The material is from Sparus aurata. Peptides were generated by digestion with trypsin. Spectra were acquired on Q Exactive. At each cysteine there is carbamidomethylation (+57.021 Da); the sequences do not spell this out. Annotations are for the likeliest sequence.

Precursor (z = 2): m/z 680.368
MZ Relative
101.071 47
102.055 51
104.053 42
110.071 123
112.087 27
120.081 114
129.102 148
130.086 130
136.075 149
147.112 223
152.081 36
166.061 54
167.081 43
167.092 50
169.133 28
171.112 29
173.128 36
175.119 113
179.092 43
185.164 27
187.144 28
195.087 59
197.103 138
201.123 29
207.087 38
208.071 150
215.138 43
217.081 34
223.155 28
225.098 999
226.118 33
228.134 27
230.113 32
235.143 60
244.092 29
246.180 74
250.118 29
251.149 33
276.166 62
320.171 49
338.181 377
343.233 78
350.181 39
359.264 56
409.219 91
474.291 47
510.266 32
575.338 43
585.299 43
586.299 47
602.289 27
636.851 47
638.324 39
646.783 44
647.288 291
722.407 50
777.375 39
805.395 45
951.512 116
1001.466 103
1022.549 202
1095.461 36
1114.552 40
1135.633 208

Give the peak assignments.
| m/z | ion |
|---|---|
| 101.071 | imm(Q) |
| 110.071 | imm(H) |
| 120.081 | imm(F) |
| 129.102 | y1-H2O |
| 130.086 | y1-NH3 |
| 147.112 | y1 |
| 197.103 | a2 |
| 207.087 | b2-H2O |
| 217.081 | int. TD |
| 223.155 | int. HL-CO |
| 225.098 | b2 |
| 230.113 | int. TQ |
| 246.180 | y2 |
| 251.149 | int. HL |
| 320.171 | b3-H2O |
| 338.181 | b3 |
| 359.264 | y3 |
| 409.219 | b4 |
| 474.291 | y4 |
| 510.266 | b5 |
| 575.338 | y5 |
| 636.851 | y11^2 |
| 638.324 | b6 |
| 722.407 | y6 |
| 951.512 | y8 |
| 1001.466 | b9 |
| 1022.549 | y9 |
| 1114.552 | b10 |
| 1135.633 | y10 |

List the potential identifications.
SHLATQFTDLVK
Confidence in the match: 99%

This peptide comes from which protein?
Protein FAM111A-like (LOC115594854, A0A671VMC5), residues 324 to 335.